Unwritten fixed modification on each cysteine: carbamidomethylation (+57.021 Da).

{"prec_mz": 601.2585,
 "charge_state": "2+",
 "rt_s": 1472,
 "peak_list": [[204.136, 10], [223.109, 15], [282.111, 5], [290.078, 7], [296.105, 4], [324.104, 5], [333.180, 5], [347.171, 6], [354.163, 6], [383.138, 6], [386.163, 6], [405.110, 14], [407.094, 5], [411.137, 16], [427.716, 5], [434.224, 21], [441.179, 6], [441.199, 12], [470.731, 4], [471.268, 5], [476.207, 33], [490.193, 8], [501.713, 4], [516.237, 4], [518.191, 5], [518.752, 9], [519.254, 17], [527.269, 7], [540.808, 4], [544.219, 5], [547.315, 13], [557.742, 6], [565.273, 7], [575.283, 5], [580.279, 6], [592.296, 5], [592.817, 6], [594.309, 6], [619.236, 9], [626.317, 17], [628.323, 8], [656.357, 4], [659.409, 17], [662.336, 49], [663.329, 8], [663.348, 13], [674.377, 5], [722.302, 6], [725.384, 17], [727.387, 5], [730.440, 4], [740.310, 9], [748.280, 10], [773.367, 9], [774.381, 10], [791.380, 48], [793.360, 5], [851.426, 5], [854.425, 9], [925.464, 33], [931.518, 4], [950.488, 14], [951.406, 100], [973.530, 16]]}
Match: SYCEDLTEGK
Estimated confidence: 0.95
Theoretical neutral mass: 1200.4969 Da | Mass error: +4.6 ppm | Cleavages seen: 8 of 9 | Order not shown by the fragments: G9-K10
Fragment assignments: y2 at 204.136, y3 at 333.180, y4 at 434.224, y5 at 547.315, y6 at 662.336, y7 at 791.380, y8 at 951.406, y8^2 at 476.207, y9^2 at 557.742, b3 at 411.137, y7-H2O at 773.367, a2 at 223.109, a3 at 383.138, int. YC-CO at 296.105, int. YC at 324.104, int. CED at 405.110, int. CEDL at 518.191

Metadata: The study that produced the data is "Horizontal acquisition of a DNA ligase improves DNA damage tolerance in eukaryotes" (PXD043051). Sample from Adineta vaga. Sample details: material: whole animal soluble protein extract. The protein sample was treated with trypsin for digestion. Tandem mass spectra were obtained on timsTOF Pro.